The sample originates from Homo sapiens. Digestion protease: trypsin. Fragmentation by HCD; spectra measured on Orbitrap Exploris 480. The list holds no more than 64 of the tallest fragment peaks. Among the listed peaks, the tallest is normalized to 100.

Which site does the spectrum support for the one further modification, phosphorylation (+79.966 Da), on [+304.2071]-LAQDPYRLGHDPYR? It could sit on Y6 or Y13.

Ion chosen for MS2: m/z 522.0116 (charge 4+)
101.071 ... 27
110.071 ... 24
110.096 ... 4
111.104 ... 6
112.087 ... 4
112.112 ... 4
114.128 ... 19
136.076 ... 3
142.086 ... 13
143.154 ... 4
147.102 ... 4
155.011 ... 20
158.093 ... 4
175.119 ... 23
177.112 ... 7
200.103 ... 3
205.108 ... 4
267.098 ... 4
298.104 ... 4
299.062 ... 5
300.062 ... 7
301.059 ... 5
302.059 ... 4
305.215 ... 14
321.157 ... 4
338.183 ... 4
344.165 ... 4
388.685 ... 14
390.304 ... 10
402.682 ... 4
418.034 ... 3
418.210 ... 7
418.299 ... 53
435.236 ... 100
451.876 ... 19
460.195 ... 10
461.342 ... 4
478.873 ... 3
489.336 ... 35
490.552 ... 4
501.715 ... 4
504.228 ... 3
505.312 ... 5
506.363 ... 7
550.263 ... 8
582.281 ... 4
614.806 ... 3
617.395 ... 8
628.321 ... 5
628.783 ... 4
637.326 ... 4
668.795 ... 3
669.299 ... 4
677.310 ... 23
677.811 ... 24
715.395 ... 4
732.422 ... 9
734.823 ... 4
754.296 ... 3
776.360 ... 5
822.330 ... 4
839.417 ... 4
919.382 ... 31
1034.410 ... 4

y5 2+ at 344.165, y3 at 435.236 and y4 at 550.263: consistent with Y6, not with Y13. [+304.2071]-LAQDPY[+79.9663]RLGHDPYR, modified at Y6.

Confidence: 99%
Annotated peaks: 101.071 [Imm-Q], 110.071 [Imm-H], 112.087 [Imm-R-NH3], 136.076 [Imm-Y], 158.093 [y1-NH3], 175.119 [y1], 200.103 [int AQ], 305.215 [intact tag], 321.157 [y2-NH3], 338.183 [y2], 344.165 [y5 2+], 390.304 [a1], 418.210 [y3-NH3], 418.299 [b1], 435.236 [y3], 451.876 [y10 3+], 461.342 [a2], 489.336 [b2], 550.263 [y4], 614.806 [b7 2+], 617.395 [b3], 628.783 [y9 2+], 668.795 [y10-NH3 2+], 669.299 [y10-NH3 2+ iso1], 677.310 [y10 2+], 677.811 [y10 2+ iso1], 715.395 [b4-NH3], 732.422 [b4], 734.823 [y11 2+], 839.417 [y7-H2O]